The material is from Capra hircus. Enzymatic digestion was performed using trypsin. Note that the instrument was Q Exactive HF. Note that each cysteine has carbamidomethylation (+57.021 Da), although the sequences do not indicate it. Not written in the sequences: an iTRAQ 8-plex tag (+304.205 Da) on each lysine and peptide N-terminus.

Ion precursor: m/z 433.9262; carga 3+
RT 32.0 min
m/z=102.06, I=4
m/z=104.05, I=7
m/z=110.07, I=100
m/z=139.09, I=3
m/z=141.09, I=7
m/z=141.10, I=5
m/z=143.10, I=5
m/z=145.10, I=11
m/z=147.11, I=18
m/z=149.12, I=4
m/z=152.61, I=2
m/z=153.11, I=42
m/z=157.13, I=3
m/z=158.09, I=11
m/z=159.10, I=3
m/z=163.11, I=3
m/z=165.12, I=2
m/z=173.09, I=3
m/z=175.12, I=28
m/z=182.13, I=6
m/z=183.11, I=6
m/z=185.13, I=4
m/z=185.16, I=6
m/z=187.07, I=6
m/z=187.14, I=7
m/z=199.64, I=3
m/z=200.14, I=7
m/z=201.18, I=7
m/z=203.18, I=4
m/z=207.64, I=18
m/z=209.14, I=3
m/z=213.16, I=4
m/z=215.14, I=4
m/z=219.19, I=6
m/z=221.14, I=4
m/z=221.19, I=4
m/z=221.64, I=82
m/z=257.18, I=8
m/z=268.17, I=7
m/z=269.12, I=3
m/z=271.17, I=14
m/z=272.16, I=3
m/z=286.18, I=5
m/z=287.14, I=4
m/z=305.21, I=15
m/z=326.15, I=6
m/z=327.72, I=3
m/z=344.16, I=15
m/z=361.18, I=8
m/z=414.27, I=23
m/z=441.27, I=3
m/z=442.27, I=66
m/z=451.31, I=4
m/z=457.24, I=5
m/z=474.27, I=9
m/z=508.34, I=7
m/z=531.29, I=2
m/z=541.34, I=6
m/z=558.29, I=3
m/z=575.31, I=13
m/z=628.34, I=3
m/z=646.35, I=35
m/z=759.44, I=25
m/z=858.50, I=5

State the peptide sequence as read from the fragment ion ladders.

A precursor at m/z 433.9262 with charge 3+ means a neutral mass of 1298.757 Da.

The y series goes from the C-terminus, and its starting value is water plus a proton (19.018):
y1 175.12: +156.10 = R
y? 361.18: +186.06 = a mass that would fit W, or A + D, or E + G
y? 474.27: +113.09 = L/I
y? 575.31: +101.04 = T
y? 646.35: +71.04 = A
y? 759.44: +113.09 = L/I
y? 858.50: +99.06 = V
Taking the last y ion from MH+ leaves 441.26 = H with the terminal +304.21

Series: b; read from: N-terminus; start: a proton (1.007):
b1 442.27: +441.26 = H with the terminal +304.21
b2 541.34: +99.07 = V

Together the steps give HVLATL[186.06]R, with each open stretch written as its mass. Leu and Ile weigh the same, so both are written L.

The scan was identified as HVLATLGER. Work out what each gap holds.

186.06 Da is GE, whose residues add up to 186.064.
Whole peptide: calculated 1298.761 Da, measured 1298.757.

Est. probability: 99%
Assigned peaks: [(102.06, "imm(E)"), (110.07, "imm(H)"), (157.13, "int LA-CO"), (158.09, "y1-NH3"), (173.09, "int AT"), (175.12, "y1"), (185.13, "int LA"), (185.16, "int VL-CO"), (187.07, "int GE"), (187.14, "int TL-CO"), (213.16, "int VL"), (215.14, "int TL"), (221.64, "b1++"), (268.17, "int LAT-H2O"), (271.17, "b2++"), (272.16, "int TLG"), (286.18, "int LAT"), (287.14, "y2-NH3"), (327.72, "b3++"), (344.16, "y3-NH3"), (361.18, "y3"), (414.27, "a1"), (442.27, "b1"), (457.24, "y4-NH3"), (474.27, "y4"), (541.34, "b2"), (558.29, "y5-NH3"), (575.31, "y5"), (628.34, "y6-H2O"), (646.35, "y6"), (759.44, "y7"), (858.50, "y8")]